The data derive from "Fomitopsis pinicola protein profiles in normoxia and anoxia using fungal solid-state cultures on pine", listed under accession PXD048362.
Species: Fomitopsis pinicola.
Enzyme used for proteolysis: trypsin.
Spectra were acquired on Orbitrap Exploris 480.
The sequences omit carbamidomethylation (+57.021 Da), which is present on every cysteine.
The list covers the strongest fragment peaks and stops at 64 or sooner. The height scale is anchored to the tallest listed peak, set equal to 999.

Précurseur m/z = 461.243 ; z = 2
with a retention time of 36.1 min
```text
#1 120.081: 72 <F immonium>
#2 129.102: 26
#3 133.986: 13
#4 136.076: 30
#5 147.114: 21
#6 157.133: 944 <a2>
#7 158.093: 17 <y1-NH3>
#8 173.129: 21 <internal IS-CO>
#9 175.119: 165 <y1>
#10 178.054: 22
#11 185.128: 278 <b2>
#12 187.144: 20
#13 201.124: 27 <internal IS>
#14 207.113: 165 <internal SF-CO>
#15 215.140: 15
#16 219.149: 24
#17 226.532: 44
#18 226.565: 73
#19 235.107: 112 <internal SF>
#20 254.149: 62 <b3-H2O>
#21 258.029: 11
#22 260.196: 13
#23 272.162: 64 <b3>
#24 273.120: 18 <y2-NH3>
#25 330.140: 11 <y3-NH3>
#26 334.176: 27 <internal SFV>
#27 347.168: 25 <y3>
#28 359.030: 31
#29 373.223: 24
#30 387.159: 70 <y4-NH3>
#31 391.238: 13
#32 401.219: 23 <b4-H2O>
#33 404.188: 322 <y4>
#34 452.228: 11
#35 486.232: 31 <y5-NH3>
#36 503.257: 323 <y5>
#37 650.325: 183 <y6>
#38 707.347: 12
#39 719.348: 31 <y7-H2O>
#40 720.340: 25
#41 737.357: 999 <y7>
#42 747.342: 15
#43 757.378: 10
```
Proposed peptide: AISFVGGDR
Probability correct: 0.99
Calculated mass: 920.4716 Da
Matched intensity: 90%
Bond coverage: 6 of 8
Measured neutral mass: 920.471 Da